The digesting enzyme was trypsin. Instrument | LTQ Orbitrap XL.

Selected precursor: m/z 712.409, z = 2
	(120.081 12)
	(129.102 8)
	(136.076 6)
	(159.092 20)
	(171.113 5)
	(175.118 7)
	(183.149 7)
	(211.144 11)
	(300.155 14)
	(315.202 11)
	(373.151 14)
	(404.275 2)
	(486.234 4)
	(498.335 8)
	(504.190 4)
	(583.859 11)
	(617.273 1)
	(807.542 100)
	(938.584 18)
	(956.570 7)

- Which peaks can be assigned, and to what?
  175.118: y1, 498.335: y4, 807.542: y7, 404.275: y7++, 938.584: y8, 171.113: b2, 300.155: b3, 486.234: b4, 617.273: b5, 183.149: internal-LP-CO, 211.144: internal-LP, 373.151: internal-GEW, 504.190: internal-GEWM, 159.092: imm(W)

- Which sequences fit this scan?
  1. IGEWMPVLPILR (99%)

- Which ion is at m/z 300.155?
  mz=300.155; ion=b3; description=the first 3 residues (IGE), charge 1+

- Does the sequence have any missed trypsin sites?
  None were missed.